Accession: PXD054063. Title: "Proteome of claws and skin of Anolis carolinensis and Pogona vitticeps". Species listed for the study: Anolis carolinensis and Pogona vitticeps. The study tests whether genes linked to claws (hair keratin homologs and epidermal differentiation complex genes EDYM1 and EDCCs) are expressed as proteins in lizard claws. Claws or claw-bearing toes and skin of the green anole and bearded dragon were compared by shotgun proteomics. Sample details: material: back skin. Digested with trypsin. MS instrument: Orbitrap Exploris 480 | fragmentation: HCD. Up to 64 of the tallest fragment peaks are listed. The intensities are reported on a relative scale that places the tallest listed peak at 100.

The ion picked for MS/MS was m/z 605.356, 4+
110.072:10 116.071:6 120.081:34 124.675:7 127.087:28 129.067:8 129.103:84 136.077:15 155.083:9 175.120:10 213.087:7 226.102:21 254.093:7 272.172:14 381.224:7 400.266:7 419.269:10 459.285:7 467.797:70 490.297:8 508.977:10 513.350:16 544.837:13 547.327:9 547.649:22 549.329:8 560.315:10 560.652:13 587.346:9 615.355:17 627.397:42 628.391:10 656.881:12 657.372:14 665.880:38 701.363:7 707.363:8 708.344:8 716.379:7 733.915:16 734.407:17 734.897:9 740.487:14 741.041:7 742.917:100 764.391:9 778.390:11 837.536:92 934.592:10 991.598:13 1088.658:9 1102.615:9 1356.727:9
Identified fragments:
120.081 imm. F
127.087 internal PG-28
155.083 internal PG
175.120 y1
272.172 y2
400.266 y3
419.269 y7^2
459.285 y8-17^2
467.797 y8^2
513.350 y4
544.837 y10^2
549.329 b10-17^2
560.315 b16^3
560.652 b16^3 isotope
615.355 b11^2
627.397 y5
656.881 b12-18^2
657.372 b12-17^2
665.880 b12^2
733.915 b14-18^2
734.407 b14-17^2
740.487 y6
742.917 b14^2
837.536 y7
934.592 y8
991.598 y9
1088.658 y10
Proposed peptide: KTGFVNVRVLDTPGPPINLKPR (confidence 99%)
Modified residues: none; Molecular formula: C110H184N32O29; Share of listed intensity explained: 66%; Cleavages seen: 11 of 21; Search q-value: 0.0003; Organism: Pogona vitticeps; Precursor neutral mass: 2417.395 Da; Order not shown by the fragments: K1-D11